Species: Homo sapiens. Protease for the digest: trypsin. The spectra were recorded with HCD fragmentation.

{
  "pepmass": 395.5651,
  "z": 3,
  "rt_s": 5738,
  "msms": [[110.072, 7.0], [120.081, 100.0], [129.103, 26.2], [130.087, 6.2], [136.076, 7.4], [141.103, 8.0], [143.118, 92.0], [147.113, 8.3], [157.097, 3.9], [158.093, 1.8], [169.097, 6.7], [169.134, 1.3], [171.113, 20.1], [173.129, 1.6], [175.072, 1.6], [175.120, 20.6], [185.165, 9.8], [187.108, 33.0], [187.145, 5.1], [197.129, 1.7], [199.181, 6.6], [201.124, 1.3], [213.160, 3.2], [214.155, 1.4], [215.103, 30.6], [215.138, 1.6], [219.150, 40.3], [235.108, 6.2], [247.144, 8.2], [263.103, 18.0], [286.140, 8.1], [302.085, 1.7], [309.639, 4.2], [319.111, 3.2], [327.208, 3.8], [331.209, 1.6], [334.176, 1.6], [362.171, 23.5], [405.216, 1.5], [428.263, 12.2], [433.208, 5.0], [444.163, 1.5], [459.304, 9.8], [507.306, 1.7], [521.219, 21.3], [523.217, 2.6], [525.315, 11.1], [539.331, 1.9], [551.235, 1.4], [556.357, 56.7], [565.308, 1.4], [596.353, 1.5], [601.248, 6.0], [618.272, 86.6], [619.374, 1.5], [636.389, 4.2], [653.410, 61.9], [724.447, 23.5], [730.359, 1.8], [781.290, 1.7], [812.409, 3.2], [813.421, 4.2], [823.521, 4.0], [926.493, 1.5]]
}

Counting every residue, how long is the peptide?
Length: 11 residues.

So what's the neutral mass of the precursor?
Using (m/z − 1.00728) × 3, the mass is 1183.673 Da.

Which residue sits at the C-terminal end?
Lysine, written K.

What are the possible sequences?
VFDVAPPGVRK
ID confidence: 99%
Other possibilities: none in contention

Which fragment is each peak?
{"120.08": "imm. F", "129.10": "y1-H2O", "130.09": "y1-NH3", "141.10": "internal AP-CO", "143.12": "internal VA-CO", "147.11": "y1", "157.10": "internal GV", "169.10": "internal AP", "171.11": "internal VA", "187.11": "internal DV-CO", "215.10": "internal DV", "219.15": "a2", "235.11": "internal FD-CO", "247.14": "b2", "263.10": "internal FD", "286.14": "internal DVA", "327.21": "y6^2+", "334.18": "a3", "362.17": "b3", "433.21": "internal FDVA", "459.30": "y4", "507.31": "internal PPGVR", "539.33": "y5-NH3", "556.36": "y5", "636.39": "y6-NH3", "653.41": "y6", "724.45": "y7", "823.52": "y8"}

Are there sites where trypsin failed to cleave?
The count is 1, after R10.